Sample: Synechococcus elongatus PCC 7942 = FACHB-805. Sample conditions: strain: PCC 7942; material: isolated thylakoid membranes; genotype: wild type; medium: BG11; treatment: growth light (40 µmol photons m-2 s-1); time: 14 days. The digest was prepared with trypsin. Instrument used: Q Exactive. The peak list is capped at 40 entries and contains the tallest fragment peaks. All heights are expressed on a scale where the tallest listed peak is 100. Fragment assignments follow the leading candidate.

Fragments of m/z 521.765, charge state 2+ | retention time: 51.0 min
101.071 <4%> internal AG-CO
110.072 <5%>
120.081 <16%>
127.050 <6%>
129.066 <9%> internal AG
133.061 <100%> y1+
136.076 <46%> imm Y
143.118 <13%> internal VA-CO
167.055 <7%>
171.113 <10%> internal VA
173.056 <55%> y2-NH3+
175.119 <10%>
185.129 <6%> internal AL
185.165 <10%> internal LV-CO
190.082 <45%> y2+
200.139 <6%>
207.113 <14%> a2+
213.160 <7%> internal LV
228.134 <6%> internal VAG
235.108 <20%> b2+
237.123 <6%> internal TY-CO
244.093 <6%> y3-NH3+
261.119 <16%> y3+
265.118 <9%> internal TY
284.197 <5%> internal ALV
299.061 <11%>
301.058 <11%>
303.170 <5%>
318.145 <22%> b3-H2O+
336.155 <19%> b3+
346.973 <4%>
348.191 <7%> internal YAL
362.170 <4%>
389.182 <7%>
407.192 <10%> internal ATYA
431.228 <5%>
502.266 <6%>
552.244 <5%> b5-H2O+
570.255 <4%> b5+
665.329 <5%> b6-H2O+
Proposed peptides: {"YATYALVAGN": "secure"}
Modified residues: none
Chemical formula: C48H71N11O15
Calculated monoisotopic mass: 1041.5131 Da
Backbone bonds with an ion: 6 of 9
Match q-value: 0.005
From protein: Allophycocyanin, beta subunit (apcF, O50209)
Position in protein: 92-101
Species: Synechococcus elongatus
Neutral mass: 1041.515 Da
Termini: one end was not made by the enzyme
Residues the ladder does not order: Y1-A2, Y4-A5, L6-V7